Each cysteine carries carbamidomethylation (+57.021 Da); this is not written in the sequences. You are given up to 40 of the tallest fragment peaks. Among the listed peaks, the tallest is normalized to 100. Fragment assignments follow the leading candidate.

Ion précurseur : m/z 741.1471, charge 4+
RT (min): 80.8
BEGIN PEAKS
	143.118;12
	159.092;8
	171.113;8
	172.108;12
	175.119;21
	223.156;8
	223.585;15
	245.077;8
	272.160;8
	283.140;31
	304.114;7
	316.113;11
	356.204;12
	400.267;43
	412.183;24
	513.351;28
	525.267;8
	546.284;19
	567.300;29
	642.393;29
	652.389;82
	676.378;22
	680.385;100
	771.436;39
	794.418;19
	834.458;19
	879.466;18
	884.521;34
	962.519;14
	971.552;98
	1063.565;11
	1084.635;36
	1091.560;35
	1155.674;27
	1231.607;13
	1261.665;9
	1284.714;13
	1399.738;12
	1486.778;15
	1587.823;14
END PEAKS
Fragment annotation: 175.12 -> y1 +R, 400.27 -> y3 +PK, 513.35 -> y4 +L, 642.39 -> y5 +E, 771.44 -> y6 +E, 884.52 -> y7 +L, 971.55 -> y8 +S, 1084.64 -> y9 +L, 1155.67 -> y10 +A, 1284.71 -> y11 +E, 1399.74 -> y12 +D, 1486.78 -> y13 +S, 1587.82 -> y14 +T, 794.42 -> y14++, 879.47 -> y16++ +GI, 356.20 -> b3 +AQR, 567.30 -> b5 +PN, 680.39 -> b6 +I, 834.46 -> b8 +PG, 962.52 -> b9 +Q, 1091.56 -> b10 +E, 546.28 -> b10++, 1261.67 -> b12 +LG, 172.11 -> a2, 652.39 -> a6, 1063.57 -> a10, 143.12 -> LG-CO internal, 171.11 -> LG internal, 245.08 -> DE internal, 272.16 -> GIT internal, 283.14 -> PGQ internal, 304.11 -> TSD internal, 316.11 -> DEA internal, 412.18 -> PGQE internal, 525.27 -> PGQEL internal
Top candidate: AQRPNIPGQELGITSDEALSLEELPKR
Reliability: confident
Chemical formula: C127H213N37O44; Cleavages seen: 21 of 26; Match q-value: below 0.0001; Source protein: Glutathione reductase (KK1_027338, A0A151S7T2); Species: Cajanus cajan; Precursor neutral mass: 2960.559 Da; Order not fixed by the main ion series: A1-R3, P4-N5, P7-G8, P25-K26

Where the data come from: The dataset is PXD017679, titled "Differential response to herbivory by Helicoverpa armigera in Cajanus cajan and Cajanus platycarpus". Organism of origin: Cajanus cajan. Experimental condition: material: leaf. Proteolytic enzyme: trypsin. Analysis was carried out on Q Exactive HF.